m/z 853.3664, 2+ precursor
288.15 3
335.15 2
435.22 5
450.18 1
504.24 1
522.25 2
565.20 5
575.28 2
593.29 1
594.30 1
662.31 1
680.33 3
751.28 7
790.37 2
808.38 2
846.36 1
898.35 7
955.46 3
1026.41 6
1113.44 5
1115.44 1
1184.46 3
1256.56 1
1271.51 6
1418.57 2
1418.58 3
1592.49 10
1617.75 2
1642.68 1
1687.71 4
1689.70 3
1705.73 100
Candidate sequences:
1. SK(+72.02)FSASQFWDDC(+57.02)R, probability 0.70
Interpreted peaks:
y2	335.15
y3	450.18
y4	565.20
y5	751.28
y6	898.35
y7	1026.41
y8	1113.44
y9	1184.46
y10	1271.51
y11	1418.58
b2	288.15
b3	435.22
b4	522.25
b5	593.29
b6	680.33
b7	808.38
b8	955.46
b10	1256.56
b4-H2O	504.24
b5-H2O	575.28
b6-H2O	662.31
b7-H2O	790.37
precursor	1705.73

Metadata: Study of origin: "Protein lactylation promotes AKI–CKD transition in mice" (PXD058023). Species of origin: Mus musculus. Peptides were produced with trypsin as the protease. Note that the instrument was timsTOF Pro. Fragment peaks have been charge-reduced to 1+ wherever their charge could be determined.